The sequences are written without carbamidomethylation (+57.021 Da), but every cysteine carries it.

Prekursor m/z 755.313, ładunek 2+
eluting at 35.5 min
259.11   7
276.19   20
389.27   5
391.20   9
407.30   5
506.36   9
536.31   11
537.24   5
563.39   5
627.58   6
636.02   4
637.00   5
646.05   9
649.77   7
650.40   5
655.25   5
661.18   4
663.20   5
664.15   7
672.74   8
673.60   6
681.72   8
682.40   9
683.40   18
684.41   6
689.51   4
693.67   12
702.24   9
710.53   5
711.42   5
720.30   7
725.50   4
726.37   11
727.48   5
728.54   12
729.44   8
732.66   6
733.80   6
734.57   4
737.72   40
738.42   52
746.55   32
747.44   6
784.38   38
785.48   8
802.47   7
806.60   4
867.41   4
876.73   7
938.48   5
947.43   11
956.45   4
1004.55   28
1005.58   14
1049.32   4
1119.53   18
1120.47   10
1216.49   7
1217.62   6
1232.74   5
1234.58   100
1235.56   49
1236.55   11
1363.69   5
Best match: FQDN(deam)GYTFEEMK, near certain, 99%
Modified residues: deamidation on N4
Chemical formula: C67H92N14O24S
Intensity explained: 59%
Bond coverage: 10 of 11
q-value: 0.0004
Source protein: Aspartate-semialdehyde dehydrogenase (asd, Q04797)
Position in protein: 210-221
Organism: Bacillus subtilis
Neutral mass: 1508.611 Da
Stretches of unproven order: E10-M11
Assigned peaks: y3 +EMK 407.30 | y4 +E 536.31 | y5 +F 683.40 | y6 +T 784.38 | y7 +Y 947.43 | y8 +G 1004.55 | y9 +N(deam) 1119.53 | y10 +D 1234.58 | y11++ +Q 681.72 | b2 +FQ 276.19 | b3 +D 391.20 | b4 +N(deam) 506.36 | b5 +G 563.39 | b6 +Y 726.37 | b11 1363.69 | y3-H2O 389.27 | y10-H2O 1216.49 | b2-NH3 259.11 | b8-H2O 956.45 | p-H2O++ 746.55 | y4 isotope 537.24 | y5 isotope 684.41 | b6 isotope 727.48 | y6 isotope 785.48 | y8 isotope 1005.58 | y9 isotope 1120.47 | y10 isotope 1235.56

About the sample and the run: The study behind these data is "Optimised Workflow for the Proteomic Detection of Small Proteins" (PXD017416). Origin (species): Bacillus subtilis subsp. subtilis str. 168. Sample conditions: strain: 168 trp+; material: cells (intracellular proteins); extract: Lys-C digest; method: LTQ Orbitrap Elite, CID. Acquired with CID fragmentation. MS2 resolution: low (0.5 m/z tolerance).